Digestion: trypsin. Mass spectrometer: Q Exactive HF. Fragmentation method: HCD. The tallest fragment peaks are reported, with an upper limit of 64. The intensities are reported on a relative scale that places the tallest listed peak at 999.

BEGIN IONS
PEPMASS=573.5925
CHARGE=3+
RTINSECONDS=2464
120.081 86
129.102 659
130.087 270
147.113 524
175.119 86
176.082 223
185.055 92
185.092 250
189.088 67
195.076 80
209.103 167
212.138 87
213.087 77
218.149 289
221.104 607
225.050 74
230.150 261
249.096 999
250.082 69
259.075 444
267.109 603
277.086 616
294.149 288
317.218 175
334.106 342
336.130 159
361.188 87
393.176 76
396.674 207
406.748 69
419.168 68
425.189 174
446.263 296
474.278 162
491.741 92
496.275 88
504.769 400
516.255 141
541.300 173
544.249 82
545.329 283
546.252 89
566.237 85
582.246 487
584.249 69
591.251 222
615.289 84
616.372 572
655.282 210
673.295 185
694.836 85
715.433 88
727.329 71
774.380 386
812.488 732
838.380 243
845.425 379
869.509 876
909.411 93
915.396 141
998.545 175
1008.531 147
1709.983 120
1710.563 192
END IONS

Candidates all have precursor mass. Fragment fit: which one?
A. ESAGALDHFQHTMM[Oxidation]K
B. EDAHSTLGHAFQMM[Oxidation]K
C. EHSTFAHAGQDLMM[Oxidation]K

(C)
Ion types: b and y; matched: 3 for A, 3 for B and 8 for C.

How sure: 95%
Peak labels: imm. F (120.08), y1-H2O (129.10), y1-NH3 (130.09), y1 (147.11), y2-CH4SO (230.15), b2-H2O (249.10), b2 (267.11), y2 (294.15), b3-H2O (336.13), y3-CH4SO (361.19), b7-H2O++ (396.67), y3 (425.19), y4-CH4SO (474.28), b11-H2O++ (582.25), b5-H2O (584.25), b11++ (591.25), b6-H2O (655.28), b6 (673.30), y7-CH4SO (774.38), y7 (838.38), y8 (909.41)